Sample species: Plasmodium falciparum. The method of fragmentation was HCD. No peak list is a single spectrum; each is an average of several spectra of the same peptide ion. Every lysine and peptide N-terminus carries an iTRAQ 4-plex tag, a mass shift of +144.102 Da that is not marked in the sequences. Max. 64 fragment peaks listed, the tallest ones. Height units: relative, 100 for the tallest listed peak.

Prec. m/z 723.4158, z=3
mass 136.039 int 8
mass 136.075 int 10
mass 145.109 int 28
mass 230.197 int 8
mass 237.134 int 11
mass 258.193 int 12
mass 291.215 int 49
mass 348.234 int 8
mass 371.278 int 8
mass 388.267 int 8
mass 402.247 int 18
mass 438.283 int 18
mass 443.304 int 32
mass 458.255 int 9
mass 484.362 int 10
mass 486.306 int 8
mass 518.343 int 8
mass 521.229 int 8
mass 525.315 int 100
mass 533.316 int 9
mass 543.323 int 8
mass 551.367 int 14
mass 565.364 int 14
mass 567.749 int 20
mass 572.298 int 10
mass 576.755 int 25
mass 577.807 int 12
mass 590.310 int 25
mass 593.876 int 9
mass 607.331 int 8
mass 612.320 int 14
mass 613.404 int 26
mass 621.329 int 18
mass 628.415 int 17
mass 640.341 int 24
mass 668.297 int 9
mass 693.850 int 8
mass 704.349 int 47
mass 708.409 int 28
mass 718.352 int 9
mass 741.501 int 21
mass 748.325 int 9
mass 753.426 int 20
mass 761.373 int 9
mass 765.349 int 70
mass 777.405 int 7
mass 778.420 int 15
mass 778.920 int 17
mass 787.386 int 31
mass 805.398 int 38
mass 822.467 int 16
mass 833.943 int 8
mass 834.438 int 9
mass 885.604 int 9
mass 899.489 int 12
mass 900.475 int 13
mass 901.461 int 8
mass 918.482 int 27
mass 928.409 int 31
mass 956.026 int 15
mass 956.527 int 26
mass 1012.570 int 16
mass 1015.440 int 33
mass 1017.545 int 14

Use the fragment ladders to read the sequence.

From precursor m/z 723.4158 and charge 3+, the neutral mass comes to 2167.226 Da.

y ions, from the C-terminus, starting at water plus a proton (19.018):
y1 291.215: +272.197 = K(+144.10)
y2 438.283: +147.068 = F
y3 525.315: +87.032 = S
y4 640.341: +115.026 = D
y5 753.426: +113.085 = L/I
Spacing between the final y ion and MH+: 1414.81 = a gap, left open

b series read N-terminus first; origin at a proton (1.007):
b1 258.193: +257.186 = L/I with the terminal +144.10
b2 371.278: +113.085 = L/I
b3 484.362: +113.084 = L/I
b4 613.404: +129.042 = E
b5 885.604: +272.200 = K(+144.10)

Across the two ladders, b 885.604 to the complement of y 753.426: 530.21 = a gap, left open

Result: LLLEK{530.21}LDSFK, incomplete where a mass is shown. Read L as L or I.

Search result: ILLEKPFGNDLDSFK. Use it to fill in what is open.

530.21 = PFGND (calculated 530.213)
Whole peptide: calculated 2167.225 Da, measured 2167.226.

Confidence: 0.99
Assignments:
291.215  y1
438.283  y2
525.315  y3
640.341  y4
753.426  y5
778.420  y11²⁺
899.489  y13²⁺
956.026  y14²⁺
258.193  b1
371.278  b2
484.362  b3
613.404  b4
885.604  b5
443.304  b5²⁺
565.364  b7²⁺
593.876  b8²⁺
708.409  b10²⁺
822.467  b12²⁺
833.943  y12-H2O²⁺
230.197  a1
628.415  int LLEK
145.109  cleaved tag
778.920  y11²⁺ 13C
834.438  y12-H2O²⁺ 13C
956.527  y14²⁺ 13C